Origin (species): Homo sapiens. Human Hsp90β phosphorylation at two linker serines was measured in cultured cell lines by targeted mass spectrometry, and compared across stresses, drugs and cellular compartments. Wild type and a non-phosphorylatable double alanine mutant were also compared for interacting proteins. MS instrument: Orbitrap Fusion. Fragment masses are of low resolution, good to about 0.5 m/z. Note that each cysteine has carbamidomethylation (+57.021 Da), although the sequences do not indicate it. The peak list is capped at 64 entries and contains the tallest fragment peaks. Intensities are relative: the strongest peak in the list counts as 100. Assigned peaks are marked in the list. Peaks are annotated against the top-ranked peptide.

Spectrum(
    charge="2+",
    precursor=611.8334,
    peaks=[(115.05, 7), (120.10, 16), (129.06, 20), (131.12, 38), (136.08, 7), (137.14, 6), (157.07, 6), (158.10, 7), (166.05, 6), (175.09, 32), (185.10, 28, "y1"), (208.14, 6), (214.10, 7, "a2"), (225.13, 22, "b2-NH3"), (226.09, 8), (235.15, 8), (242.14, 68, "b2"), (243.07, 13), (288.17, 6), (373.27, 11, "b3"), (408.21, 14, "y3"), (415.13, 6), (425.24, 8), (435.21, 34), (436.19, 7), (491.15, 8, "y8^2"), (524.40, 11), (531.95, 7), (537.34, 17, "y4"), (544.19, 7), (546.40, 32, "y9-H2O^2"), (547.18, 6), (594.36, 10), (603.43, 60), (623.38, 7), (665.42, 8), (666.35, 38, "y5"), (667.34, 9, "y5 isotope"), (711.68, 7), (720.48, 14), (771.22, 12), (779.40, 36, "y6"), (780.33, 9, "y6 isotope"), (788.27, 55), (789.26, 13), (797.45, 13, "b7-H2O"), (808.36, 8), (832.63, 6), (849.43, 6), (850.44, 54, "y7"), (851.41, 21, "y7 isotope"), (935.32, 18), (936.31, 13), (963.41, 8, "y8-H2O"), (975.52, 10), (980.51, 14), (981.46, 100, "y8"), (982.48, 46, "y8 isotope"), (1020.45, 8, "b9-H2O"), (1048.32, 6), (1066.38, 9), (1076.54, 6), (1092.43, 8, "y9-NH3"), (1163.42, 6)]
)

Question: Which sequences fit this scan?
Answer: LQMAIEESK[Label:13C(6)15N(2)]R[Label:13C(6)15N(4)]
Est. probability: 0.99

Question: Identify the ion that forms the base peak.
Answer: m/z 981.46 is due to y8, that is, the last 8 residues (MAIEESKR), charge 1+.

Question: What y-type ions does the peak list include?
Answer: y1, y3, y4, y5, y6, y7 and y8.

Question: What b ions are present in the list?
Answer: b2 and b3.

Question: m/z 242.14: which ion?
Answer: m/z 242.14 corresponds to b2, i.e. the first 2 residues (LQ), charge 1+.